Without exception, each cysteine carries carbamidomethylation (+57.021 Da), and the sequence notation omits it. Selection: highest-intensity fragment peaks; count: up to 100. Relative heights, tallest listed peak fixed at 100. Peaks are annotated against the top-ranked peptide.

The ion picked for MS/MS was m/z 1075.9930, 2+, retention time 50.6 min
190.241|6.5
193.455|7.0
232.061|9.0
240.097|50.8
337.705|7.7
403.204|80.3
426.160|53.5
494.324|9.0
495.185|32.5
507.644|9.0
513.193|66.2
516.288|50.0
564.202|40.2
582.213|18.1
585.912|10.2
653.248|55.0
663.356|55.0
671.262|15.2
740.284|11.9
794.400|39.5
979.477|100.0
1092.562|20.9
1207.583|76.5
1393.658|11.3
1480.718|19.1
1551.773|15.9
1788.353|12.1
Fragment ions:
m/z 240.097: b2
m/z 403.204: y3
m/z 426.160: b4
m/z 495.185: b5-H2O
m/z 513.193: b5
m/z 516.288: y4
m/z 582.213: b6-H2O
m/z 653.248: b7-H2O
m/z 663.356: y5
m/z 671.262: b7
m/z 740.284: b8-H2O
m/z 794.400: y6
m/z 979.477: y8
m/z 1092.562: y9
m/z 1207.583: y10
m/z 1480.718: y13
Top candidate: [Gln->pyro-Glu]-QQEGSSASSVDLGQMFINNR (very strong)
Mods: cyclisation to pyroglutamate on the N-terminus; Calculated monoisotopic mass: 2149.9698 Da; Intensity explained: 84%; Backbone bonds with an ion: 11 of 19; Source protein: MAX gene-associated protein (MGA, Q8IWI9); Location: 2547-2566; Taxon: Homo sapiens; Observed mass: 2149.971 Da; Order not fixed by the main ion series: Q1-Q2, E3-G4, S6-A7, S8-V10, G13-Q14, N18-R20

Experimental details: Sample from Homo sapiens. The peptides come from proteins digested with trypsin. Acquired with HCD fragmentation.